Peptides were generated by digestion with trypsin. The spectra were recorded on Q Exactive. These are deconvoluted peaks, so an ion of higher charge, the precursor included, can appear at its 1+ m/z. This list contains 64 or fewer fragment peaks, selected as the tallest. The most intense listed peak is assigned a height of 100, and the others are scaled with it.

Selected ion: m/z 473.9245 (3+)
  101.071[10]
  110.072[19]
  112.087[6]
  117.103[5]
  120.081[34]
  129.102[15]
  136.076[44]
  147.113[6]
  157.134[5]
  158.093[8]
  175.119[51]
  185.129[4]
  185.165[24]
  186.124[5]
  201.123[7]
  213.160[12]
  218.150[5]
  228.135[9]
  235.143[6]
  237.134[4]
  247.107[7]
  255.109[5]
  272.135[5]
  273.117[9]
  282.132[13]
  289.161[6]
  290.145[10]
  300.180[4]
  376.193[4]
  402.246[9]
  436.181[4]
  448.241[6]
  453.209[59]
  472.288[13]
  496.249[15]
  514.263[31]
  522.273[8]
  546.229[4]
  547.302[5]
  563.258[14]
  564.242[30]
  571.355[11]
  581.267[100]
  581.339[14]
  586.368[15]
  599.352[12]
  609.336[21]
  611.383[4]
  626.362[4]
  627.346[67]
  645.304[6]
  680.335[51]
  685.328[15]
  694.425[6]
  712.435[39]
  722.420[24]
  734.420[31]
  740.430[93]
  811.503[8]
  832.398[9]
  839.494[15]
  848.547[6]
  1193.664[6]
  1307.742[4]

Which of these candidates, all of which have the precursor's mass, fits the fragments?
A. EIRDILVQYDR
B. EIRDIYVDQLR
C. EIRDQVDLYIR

Answer: A

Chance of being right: 0.99
Interpreted peaks: 175.119 y1 +R | 290.145 y2 +D | 453.209 y3 +Y | 581.267 y4 +Q | 680.335 y5 +V | 514.263 b4 | 627.346 b5 +I | 740.430 b6 +L | 839.494 b7 +V | 158.093 y1-NH3 | 272.135 y2-H2O | 273.117 y2-NH3 | 436.181 y3-NH3 | 563.258 y4-H2O | 564.242 y4-NH3 | 282.132 y4-H2O^2 | 496.249 b4-H2O | 609.336 b5-H2O | 722.420 b6-H2O | 599.352 a5 | 712.435 a6 | 811.503 a7 | 185.165 internal LV-CO | 213.160 internal LV | 228.135 internal VQ | 101.071 Q immonium | 112.087 R-NH3 immonium | 136.076 Y immonium